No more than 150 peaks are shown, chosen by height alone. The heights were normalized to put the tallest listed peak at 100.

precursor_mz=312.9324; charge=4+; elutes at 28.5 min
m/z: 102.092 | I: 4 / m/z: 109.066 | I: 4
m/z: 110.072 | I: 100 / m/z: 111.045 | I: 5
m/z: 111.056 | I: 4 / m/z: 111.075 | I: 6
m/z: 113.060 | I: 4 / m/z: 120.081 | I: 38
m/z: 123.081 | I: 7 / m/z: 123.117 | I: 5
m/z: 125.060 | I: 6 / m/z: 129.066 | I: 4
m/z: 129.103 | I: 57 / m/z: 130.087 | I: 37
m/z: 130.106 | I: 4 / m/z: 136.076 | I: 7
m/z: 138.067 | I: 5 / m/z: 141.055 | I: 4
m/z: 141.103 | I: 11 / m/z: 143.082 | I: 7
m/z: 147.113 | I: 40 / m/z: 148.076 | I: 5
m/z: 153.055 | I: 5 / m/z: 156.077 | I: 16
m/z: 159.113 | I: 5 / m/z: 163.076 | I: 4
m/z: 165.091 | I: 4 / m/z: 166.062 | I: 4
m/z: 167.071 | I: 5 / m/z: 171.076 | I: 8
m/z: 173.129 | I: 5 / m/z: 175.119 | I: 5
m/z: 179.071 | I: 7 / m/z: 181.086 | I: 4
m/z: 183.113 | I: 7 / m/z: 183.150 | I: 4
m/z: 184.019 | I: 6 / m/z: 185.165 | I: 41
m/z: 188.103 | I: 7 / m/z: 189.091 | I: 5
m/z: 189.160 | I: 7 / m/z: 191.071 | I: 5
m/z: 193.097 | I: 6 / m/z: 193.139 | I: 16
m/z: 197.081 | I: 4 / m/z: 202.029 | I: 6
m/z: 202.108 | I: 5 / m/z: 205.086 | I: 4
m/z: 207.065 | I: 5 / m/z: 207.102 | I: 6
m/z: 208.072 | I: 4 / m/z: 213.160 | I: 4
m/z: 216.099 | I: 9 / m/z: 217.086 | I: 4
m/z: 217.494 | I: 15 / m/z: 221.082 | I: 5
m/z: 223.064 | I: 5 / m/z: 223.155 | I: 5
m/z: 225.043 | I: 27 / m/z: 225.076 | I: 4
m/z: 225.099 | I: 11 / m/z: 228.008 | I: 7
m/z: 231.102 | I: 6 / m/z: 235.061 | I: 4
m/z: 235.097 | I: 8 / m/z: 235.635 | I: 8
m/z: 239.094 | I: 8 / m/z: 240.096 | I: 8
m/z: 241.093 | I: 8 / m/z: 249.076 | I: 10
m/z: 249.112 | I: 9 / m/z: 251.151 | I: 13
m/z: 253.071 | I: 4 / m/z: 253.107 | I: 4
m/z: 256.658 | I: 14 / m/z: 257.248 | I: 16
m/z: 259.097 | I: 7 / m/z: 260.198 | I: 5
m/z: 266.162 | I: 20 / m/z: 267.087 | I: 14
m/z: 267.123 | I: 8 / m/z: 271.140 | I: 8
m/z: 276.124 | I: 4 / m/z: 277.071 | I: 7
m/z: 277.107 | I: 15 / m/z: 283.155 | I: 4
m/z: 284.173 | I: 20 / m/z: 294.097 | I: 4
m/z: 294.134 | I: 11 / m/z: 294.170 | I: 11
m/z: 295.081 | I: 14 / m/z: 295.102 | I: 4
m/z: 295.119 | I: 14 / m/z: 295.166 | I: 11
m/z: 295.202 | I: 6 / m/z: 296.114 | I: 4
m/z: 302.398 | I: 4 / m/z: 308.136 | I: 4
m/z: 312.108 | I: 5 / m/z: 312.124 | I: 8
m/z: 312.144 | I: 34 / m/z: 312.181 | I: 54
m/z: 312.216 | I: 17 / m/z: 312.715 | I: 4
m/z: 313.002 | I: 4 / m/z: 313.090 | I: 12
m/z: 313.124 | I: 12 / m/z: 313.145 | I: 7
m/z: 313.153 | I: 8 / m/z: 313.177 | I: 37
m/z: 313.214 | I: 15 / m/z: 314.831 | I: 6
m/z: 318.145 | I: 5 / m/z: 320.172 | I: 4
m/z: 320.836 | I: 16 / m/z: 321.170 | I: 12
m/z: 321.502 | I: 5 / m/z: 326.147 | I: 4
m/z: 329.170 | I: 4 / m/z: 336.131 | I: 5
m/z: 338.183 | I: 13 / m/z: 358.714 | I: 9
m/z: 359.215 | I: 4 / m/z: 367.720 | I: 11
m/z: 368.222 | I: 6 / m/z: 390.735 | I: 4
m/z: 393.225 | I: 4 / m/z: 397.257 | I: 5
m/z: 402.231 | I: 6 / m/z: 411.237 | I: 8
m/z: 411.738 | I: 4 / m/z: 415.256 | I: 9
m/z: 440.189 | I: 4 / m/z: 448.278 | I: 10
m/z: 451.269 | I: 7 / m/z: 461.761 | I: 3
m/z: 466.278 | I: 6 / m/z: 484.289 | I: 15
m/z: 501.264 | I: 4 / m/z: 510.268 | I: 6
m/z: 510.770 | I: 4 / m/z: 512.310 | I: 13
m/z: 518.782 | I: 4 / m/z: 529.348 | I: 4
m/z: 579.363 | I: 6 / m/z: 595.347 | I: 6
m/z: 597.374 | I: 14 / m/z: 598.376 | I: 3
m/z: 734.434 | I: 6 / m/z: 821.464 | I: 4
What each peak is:
110.072	imm. H
111.075	imm. H+i
129.103	y(1)-18
130.087	y(1)-17
130.106	y(1)-18+i
147.113	y(1)
185.165	a(2)
213.160	b(2)
266.162	y(2)-18
284.173	y(2)
308.136	int. TSH-18
320.172	int. SHL-18
326.147	int. TSH
338.183	int. SHL
358.714	y(6)-18^2
359.215	y(6)-18^2+i
367.720	y(6)^2
368.222	y(6)^2+i
397.257	y(3)
402.231	y(7)-18^2
411.237	y(7)^2
411.738	y(7)^2+i
440.189	int. NTSH
451.269	int. HLSI
461.761	y(8)^2
466.278	y(4)-18
484.289	y(4)
510.268	y(9)-17^2
510.770	y(9)-17^2+i
518.782	y(9)^2
579.363	y(5)-18
597.374	y(5)
598.376	y(5)+i
734.434	y(6)
821.464	y(7)
Top candidate: VINTSHLSIHK - 99%
Elemental formula: C55H93N17O16 | Error: +1.5 ppm | Explained intensity: 33% | Bonds covered: 9 of 10 | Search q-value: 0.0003 | Organism: Homo sapiens | Residues the ladder does not order: V1-I2

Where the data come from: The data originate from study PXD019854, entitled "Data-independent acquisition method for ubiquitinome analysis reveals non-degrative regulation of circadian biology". Sample species: Homo sapiens. Recorded for this sample: strain: U2OS; material: cells; treatment: MG132 (proteasome inhibitor); dose: 10 µM; time: 4 h; medium: DMEM with 10% fetal bovine serum; extract: diGly (K-ε-GG) antibody enrichment; fraction: pool P2. The protease here was trypsin. Fragmentation was carried out by HCD, with Q Exactive as the instrument.